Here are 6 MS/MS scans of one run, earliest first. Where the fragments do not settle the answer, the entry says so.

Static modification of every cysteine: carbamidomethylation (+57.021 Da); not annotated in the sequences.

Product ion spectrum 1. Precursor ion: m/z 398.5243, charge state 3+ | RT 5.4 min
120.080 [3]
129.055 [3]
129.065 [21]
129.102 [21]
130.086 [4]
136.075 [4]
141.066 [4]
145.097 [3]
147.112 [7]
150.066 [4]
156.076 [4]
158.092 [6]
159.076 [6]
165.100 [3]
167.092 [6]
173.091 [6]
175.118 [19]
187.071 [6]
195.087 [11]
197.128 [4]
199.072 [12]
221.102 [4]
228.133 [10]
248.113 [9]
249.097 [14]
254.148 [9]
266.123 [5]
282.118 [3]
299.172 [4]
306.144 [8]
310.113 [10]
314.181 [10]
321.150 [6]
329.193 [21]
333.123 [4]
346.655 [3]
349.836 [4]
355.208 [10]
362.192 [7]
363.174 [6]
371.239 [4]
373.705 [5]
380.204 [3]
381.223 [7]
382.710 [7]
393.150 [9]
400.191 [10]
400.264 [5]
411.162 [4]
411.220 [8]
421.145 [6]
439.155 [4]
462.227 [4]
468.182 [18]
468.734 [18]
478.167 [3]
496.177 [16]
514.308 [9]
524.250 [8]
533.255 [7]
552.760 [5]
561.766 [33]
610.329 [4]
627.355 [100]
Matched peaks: 147.11 [y1 +K], 411.22 [y7++], 468.73 [y8++ +D], 533.26 [y9++ +E], 129.10 [y1-H2O], 130.09 [y1-NH3], 524.25 [y9-H2O++]
Rank 1: QEDCVVMKGK
Confidence: 0.75

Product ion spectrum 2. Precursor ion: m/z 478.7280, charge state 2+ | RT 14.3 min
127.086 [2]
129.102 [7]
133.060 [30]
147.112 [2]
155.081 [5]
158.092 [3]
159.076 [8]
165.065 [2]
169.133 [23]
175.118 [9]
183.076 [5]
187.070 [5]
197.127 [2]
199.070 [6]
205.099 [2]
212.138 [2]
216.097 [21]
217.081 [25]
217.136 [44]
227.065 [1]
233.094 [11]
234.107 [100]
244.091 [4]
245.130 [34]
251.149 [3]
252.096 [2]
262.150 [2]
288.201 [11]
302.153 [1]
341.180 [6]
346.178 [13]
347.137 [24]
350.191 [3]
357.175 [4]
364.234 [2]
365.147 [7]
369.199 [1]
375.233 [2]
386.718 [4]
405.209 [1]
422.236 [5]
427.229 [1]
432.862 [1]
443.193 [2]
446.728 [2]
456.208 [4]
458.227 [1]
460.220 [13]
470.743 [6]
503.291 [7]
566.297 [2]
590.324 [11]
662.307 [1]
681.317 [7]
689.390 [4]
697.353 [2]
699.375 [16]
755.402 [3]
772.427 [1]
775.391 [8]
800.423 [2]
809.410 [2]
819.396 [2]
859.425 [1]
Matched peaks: 175.12 [y1 +R], 288.20 [y2 +L], 681.32 [y5 +DYD], 809.41 [y6 +K], 405.21 [y6++], 158.09 [y1-NH3], 212.14 [b2-CH4SO], 446.73 [precursor-CH4SO++]
Rank 1: M[Oxidation]KDYDLR
Confidence: 0.90
Formula: C40H65N11O14S
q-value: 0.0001
Protein's organism: Mus musculus

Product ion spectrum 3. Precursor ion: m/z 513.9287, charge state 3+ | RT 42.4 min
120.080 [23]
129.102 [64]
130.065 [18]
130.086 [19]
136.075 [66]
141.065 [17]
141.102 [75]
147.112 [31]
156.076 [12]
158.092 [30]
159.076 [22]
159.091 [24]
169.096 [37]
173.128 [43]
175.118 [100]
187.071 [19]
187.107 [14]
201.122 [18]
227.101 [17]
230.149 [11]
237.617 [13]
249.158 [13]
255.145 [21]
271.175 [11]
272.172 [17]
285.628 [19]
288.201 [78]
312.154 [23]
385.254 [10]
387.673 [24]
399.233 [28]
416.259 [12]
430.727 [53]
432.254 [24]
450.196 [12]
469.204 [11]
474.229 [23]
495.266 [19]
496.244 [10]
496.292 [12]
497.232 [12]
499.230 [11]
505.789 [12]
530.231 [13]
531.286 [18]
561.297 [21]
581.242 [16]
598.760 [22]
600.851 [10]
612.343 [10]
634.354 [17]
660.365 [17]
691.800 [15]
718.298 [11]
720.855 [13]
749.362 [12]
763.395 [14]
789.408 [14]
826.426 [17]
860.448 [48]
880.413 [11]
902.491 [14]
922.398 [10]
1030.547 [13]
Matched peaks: 175.12 [y1 +R], 432.25 [y4 +GVT], 561.30 [y5 +E], 660.37 [y6 +V], 789.41 [y7 +E], 902.49 [y8 +I], 1030.55 [y9 +Q], 720.86 [y13++], 880.41 [b8], 158.09 [y1-NH3], 187.11 [a2]
Rank 1: VDASHQIEVEGVTR
Confidence: 0.99
Formula: C64H106N20O24
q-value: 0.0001
Protein's organism: Mus musculus

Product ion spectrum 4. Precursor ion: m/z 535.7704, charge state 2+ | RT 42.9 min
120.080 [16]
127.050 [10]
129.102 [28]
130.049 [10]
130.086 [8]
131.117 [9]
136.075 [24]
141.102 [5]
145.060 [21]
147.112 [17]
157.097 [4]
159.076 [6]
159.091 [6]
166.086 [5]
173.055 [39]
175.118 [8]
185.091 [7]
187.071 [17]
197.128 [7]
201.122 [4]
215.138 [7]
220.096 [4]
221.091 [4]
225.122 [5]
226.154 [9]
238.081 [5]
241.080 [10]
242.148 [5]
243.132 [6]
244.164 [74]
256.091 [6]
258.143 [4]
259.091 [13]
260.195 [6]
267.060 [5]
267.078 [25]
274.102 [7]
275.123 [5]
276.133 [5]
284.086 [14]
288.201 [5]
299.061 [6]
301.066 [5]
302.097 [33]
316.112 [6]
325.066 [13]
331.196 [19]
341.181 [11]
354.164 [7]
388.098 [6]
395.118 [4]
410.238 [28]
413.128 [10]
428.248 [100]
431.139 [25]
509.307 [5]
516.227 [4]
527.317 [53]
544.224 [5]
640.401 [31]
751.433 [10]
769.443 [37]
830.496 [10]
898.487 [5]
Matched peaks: 147.11 [y1 +K], 244.16 [y2 +P], 331.20 [y3 +S], 428.25 [y4 +P], 527.32 [y5 +V], 640.40 [y6 +I], 769.44 [y7 +E], 898.49 [y8 +E], 173.06 [b2 +DG], 302.10 [b3 +E], 431.14 [b4 +E], 544.22 [b5 +I], 129.10 [y1-H2O], 130.09 [y1-NH3], 226.15 [y2-H2O], 410.24 [y4-H2O], 509.31 [y5-H2O], 751.43 [y7-H2O], 284.09 [b3-H2O], 413.13 [b4-H2O], 145.06 [a2], 274.10 [a3], 516.23 [a5], 157.10 [PS-CO internal], 159.08 [GE-CO internal], 185.09 [PS internal], 187.07 [GE internal], 197.13 [VP internal], 215.14 [EI-CO internal], 225.12 [EI-H2O internal], 241.08 [EE-H2O internal], 243.13 [EI internal], 259.09 [EE internal], 316.11 [GEE internal]
Rank 1: DGEEIVPSPK
Confidence: 0.99
Formula: C46H75N11O18
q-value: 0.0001
Protein's organism: Mus musculus

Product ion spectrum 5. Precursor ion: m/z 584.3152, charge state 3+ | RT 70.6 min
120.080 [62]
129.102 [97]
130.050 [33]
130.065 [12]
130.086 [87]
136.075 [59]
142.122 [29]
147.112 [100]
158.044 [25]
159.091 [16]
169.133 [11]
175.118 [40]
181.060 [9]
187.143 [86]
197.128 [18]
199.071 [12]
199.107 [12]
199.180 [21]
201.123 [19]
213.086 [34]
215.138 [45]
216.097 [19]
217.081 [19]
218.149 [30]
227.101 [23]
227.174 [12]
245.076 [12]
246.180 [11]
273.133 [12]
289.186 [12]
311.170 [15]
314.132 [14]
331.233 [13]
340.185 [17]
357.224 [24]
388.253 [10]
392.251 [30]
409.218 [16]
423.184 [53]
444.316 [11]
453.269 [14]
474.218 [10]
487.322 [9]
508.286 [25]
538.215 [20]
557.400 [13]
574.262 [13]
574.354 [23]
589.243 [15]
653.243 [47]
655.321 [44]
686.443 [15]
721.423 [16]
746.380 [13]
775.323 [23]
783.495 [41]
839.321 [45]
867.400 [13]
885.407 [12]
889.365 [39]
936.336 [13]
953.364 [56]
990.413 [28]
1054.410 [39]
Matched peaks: 147.11 [y1 +K], 218.15 [y2 +A], 331.23 [y3 +L], 444.32 [y4 +L], 557.40 [y5 +I], 686.44 [y6 +E], 783.50 [y7 +P], 392.25 [y7++], 409.22 [b4], 508.29 [b5 +V], 655.32 [b6 +M[Oxidation]], 867.40 [b8 +PD], 129.10 [y1-H2O], 130.09 [y1-NH3], 201.12 [y2-NH3], 314.13 [PDT internal], 340.19 [PEI internal], 453.27 [PEIL internal]
Rank 1: ASIHVM[Oxidation]PDTPEILLAK
Confidence: 0.99
Formula: C78H131N19O24S
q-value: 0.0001
Protein's organism: Mus musculus
Likely interfering peptide: TSFHTPVDM[Oxidation]FSVVAAK (3+), giving 289.19 [y3], 388.25 [y4], 487.32 [y5], 574.26 [b5], 574.35 [y6], 721.42 [y7], 885.41 [b8]

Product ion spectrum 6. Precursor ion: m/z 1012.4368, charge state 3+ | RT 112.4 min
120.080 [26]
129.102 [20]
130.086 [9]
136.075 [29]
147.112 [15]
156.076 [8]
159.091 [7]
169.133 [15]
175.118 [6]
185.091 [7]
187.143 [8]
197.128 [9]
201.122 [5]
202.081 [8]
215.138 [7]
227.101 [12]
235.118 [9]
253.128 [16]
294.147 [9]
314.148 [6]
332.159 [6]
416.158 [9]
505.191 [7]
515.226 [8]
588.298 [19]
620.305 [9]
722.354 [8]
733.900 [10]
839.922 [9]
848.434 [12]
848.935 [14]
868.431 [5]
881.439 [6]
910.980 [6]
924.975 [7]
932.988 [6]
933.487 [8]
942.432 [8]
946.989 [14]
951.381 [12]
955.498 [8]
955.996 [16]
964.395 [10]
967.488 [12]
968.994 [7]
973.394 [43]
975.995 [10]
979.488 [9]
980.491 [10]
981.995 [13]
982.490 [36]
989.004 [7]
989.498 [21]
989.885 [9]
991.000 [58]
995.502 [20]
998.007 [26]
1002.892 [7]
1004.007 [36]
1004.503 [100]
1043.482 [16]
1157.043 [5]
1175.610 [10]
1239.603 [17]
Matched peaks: 147.11 [y1 +K], 294.15 [y2 +M[Oxidation]], 722.35 [y5 +WLE], 942.43 [y7 +GY], 1043.48 [y8 +T], 1239.60 [y10 +PV], 620.31 [y10++], 202.08 [b2 +NS], 129.10 [y1-H2O], 130.09 [y1-NH3], 979.49 [y8-CH4SO], 1175.61 [y10-CH4SO], 416.16 [b4-H2O], 515.23 [b5-H2O], 136.08 [immonium Y], 159.09 [immonium W], 980.49 [y8-CH4SO isotope]
Rank 1: NSMTVNWEEPEYDGGSPVTGYWLEM[Oxidation]K
Confidence: 0.90
Formula: C134H191N31O46S2
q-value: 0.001
Protein's organism: Mus musculus

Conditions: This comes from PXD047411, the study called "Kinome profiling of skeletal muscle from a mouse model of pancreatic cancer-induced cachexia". The sample material stems from Mus musculus. Recorded for this sample: strain: C57BL/6J; material: quadriceps muscle; extract: multiplexed kinase inhibitor bead enrichment. Cleavage enzyme: trypsin. These are HCD spectra acquired on Q Exactive HF.